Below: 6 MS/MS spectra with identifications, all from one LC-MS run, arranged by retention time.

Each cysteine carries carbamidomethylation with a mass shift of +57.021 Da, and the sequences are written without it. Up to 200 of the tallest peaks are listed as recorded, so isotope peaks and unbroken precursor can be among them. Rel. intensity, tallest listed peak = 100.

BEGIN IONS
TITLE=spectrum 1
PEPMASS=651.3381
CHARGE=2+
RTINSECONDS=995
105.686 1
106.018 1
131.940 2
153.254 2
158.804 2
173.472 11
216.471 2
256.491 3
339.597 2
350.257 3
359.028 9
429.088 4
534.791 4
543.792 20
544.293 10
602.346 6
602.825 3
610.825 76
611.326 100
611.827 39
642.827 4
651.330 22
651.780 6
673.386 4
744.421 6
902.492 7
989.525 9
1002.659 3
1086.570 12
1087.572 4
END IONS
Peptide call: NTPSGTAAPISSAK
Confidence: 90%
Modifications: none
Formula: C54H92N16O21
Theoretical neutral mass: 1300.6623 Da
Precursor mass error: -0.5 ppm
Protein's organism: Schizosaccharomyces japonicus
Peptide ends: one end was not made by the enzyme
Marked peaks: 534.791 is y_12-H2O²⁺, 543.792 is y_12²⁺, 544.293 is y_12²⁺ iso1, 602.346 is y_6, 642.827 is prec-NH3²⁺, 673.386 is y_7, 744.421 is y_8, 902.492 is y_10, 989.525 is y_11, 1086.570 is y_12, 1087.572 is y_12 iso1

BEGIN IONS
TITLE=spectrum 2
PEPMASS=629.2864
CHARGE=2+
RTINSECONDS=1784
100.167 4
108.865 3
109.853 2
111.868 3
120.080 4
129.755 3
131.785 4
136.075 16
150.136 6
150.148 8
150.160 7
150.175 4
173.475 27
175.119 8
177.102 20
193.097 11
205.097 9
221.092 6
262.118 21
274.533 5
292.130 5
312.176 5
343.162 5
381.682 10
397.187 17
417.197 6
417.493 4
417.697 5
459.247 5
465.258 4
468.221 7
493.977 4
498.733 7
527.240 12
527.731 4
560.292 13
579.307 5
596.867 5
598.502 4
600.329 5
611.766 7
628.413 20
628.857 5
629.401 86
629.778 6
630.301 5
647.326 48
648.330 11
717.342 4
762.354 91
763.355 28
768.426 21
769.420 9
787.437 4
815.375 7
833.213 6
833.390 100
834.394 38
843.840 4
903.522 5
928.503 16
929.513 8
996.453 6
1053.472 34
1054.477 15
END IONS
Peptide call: GFGYAN[+0.9840]STFHR
Confidence: 99%
Modifications: deamidation on N6
Formula: C57H76N16O17
Theoretical neutral mass: 1256.5574 Da
Precursor mass error: +0.6 ppm
Protein's organism: Schizosaccharomyces japonicus
Marked peaks: 120.080 is immonium F, 136.075 is immonium Y, 175.119 is y_1, 177.102 is a_2, 193.097 is int. GY-CO, 205.097 is b_2, 221.092 is int. GY, 262.118 is b_3, 292.130 is int. GYA, 312.176 is y_2, 381.682 is y_6²⁺, 417.197 is y_7²⁺, 417.697 is y_7²⁺ iso1, 459.247 is y_3, 498.733 is y_8²⁺, 527.240 is y_9²⁺, 560.292 is y_4, 647.326 is y_5, 648.330 is y_5 iso1, 762.354 is y_6, 763.355 is y_6 iso1, 815.375 is y_7-H2O, 833.390 is y_7, 834.394 is y_7 iso1, 996.453 is y_8, 1053.472 is y_9, 1054.477 is y_9 iso1

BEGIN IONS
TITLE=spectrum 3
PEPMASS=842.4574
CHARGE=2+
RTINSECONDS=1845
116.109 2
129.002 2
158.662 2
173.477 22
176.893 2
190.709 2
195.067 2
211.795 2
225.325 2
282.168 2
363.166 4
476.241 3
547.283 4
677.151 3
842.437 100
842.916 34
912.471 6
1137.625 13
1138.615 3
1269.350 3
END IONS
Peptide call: SFQLAPKPEAPNAVSK
Confidence: 90%
Modifications: none
Formula: C76H122N20O23
Theoretical neutral mass: 1682.8992 Da
Precursor mass error: +0.6 ppm
Protein's organism: Schizosaccharomyces japonicus
Peptide ends: one end was not made by the enzyme
Marked peaks: 363.166 is b_3, 476.241 is b_4, 547.283 is b_5, 912.471 is y_9, 1137.625 is y_11

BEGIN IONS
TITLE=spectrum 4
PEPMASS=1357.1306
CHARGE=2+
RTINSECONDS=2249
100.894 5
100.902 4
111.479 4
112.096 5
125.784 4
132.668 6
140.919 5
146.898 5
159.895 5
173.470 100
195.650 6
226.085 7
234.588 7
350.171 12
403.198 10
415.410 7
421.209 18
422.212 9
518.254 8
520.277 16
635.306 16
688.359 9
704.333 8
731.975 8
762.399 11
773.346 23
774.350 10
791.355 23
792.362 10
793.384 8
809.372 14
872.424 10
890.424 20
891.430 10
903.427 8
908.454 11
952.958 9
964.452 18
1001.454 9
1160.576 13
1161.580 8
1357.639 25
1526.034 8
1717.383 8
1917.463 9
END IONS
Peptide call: SYVAVDSSVPEGTTCPVSN[+0.9840]SSVENVK
Confidence: 85%
Modifications: deamidation on N19
Formula: C113H181N29O46S
Theoretical neutral mass: 2712.2436 Da
Precursor mass error: +1.1 ppm
Protein's organism: Schizosaccharomyces japonicus
Marked peaks: 350.171 is b_3, 403.198 is b_4-H2O, 421.209 is b_4, 422.212 is b_4 iso1, 520.277 is b_5, 635.306 is b_6, 704.333 is b_7-H2O, 762.399 is y_7, 791.355 is b_8-H2O, 792.362 is b_8-H2O iso1, 809.372 is b_8, 890.424 is b_9-H2O, 891.430 is b_9-H2O iso1, 903.427 is y_17²⁺, 908.454 is b_9, 952.958 is y_18²⁺, 964.452 is y_9, 1160.576 is y_11, 1161.580 is y_11 iso1

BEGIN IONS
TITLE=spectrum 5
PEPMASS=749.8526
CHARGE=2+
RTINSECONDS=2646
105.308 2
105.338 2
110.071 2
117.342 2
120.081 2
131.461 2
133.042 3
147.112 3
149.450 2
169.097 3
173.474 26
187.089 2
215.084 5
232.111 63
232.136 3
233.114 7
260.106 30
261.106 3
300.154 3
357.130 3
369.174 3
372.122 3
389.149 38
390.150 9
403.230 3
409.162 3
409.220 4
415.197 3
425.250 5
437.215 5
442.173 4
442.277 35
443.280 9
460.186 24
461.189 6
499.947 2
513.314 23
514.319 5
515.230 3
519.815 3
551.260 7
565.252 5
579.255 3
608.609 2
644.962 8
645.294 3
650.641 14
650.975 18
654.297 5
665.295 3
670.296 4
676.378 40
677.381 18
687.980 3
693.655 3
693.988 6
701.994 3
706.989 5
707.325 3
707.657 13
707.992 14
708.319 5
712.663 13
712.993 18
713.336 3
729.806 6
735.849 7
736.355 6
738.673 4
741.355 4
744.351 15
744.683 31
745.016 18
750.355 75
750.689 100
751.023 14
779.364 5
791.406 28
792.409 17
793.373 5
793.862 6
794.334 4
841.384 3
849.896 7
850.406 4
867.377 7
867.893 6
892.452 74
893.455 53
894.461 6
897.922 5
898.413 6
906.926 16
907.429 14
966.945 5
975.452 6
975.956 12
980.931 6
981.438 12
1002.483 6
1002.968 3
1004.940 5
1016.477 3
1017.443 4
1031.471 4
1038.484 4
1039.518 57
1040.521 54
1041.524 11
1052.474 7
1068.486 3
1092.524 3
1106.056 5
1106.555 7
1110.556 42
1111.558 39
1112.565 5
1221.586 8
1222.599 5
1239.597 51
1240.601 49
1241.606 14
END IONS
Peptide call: CVEAFTDYAPLGR
Confidence: 99%
Modifications: only the fixed ones
Formula: C66H99N17O21S
Theoretical neutral mass: 1497.6922 Da
Precursor mass error: -1.0 ppm
Peptide ends: one end was not made by the enzyme
Marked peaks: 120.081 is immonium F, 133.042 is a_1, 169.097 is int. AP, 232.111 is a_2, 233.114 is a_2 iso1, 260.106 is b_2, 300.154 is int. VEA, 389.149 is b_3, 390.150 is b_3 iso1, 425.250 is y_4-NH3, 442.173 is b_4-H2O, 442.277 is y_4, 443.280 is y_4 iso1, 460.186 is b_4, 461.189 is b_4 iso1, 513.314 is y_5, 514.319 is y_5 iso1, 676.378 is y_6, 677.381 is y_6 iso1, 791.406 is y_7, 792.409 is y_7 iso1, 892.452 is y_8, 893.455 is y_8 iso1, 894.461 is y_8 iso2, 1039.518 is y_9, 1040.521 is y_9 iso1, 1041.524 is y_9 iso2, 1110.556 is y_10, 1111.558 is y_10 iso1, 1112.565 is y_10 iso2, 1221.586 is y_11-H2O, 1222.599 is y_11-H2O iso1, 1239.597 is y_11, 1240.601 is y_11 iso1, 1241.606 is y_11 iso2

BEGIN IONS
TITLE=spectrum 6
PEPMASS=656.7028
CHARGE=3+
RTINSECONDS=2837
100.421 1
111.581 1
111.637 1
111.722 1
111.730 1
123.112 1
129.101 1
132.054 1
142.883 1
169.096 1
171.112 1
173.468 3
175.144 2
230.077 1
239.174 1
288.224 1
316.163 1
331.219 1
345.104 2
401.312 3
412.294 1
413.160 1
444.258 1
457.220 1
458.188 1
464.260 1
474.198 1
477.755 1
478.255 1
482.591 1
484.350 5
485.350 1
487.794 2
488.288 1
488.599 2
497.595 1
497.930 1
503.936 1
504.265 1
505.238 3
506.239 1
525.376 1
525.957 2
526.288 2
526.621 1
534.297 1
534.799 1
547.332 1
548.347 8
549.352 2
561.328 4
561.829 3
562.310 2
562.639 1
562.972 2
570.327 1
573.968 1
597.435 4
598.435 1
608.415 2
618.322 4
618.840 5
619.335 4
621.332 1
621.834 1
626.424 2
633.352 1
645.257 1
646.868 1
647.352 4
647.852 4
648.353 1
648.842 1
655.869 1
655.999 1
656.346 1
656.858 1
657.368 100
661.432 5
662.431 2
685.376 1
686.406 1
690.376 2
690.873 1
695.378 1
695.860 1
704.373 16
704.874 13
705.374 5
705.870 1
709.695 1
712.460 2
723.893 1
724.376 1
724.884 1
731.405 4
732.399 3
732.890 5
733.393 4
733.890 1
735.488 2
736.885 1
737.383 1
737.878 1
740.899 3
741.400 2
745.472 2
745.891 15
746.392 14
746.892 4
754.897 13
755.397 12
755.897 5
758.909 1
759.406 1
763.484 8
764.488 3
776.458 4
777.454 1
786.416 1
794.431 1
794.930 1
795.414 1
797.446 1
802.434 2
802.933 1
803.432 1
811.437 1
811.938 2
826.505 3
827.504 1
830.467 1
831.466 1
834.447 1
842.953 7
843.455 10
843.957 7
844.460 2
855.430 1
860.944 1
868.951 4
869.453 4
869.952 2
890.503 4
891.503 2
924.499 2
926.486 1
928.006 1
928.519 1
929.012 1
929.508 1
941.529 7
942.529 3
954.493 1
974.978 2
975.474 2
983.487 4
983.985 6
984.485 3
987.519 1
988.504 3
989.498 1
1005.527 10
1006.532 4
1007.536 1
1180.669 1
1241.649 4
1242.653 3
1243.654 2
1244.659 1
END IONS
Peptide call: IGLPAFKPGEQVLISENR
Confidence: 90%
Modifications: none
Formula: C89H146N24O26
Theoretical neutral mass: 1967.0840 Da
Precursor mass error: +1.3 ppm
Protein's organism: Schizosaccharomyces japonicus
Peptide ends: one end was not made by the enzyme
Marked peaks: 171.112 is b_2, 505.238 is y_4, 506.239 is y_4 iso1, 618.322 is y_5, 621.332 is y_11²⁺, 621.834 is y_11²⁺ iso1, 685.376 is y_12²⁺, 731.405 is y_6, 758.909 is y_13²⁺, 759.406 is y_13²⁺ iso1, 794.431 is y_14²⁺, 794.930 is y_14²⁺ iso1, 830.467 is y_7, 831.466 is y_7 iso1, 834.447 is y_15-NH3²⁺, 842.953 is y_15²⁺, 843.455 is y_15²⁺ iso1, 843.957 is y_15²⁺ iso2, 844.460 is y_15²⁺ iso3, 890.503 is y_16-H2O²⁺, 928.006 is y_17²⁺, 1241.649 is y_11, 1242.653 is y_11 iso1, 1243.654 is y_11 iso2, 1244.659 is y_11 iso3

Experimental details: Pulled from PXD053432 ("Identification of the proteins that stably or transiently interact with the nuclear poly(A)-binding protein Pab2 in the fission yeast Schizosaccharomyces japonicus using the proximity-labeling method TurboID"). The sample was taken from Schizosaccharomyces japonicus. Recorded for this sample: material: vegetative cells; genotype: Pab2-TurboID fusion; treatment: bait: Pab2-TurboID proximity labeling; extract: streptavidin enrichment of biotinylated proteins. The peptides come from proteins digested with trypsin. Instrument = Orbitrap Fusion; fragmentation = HCD.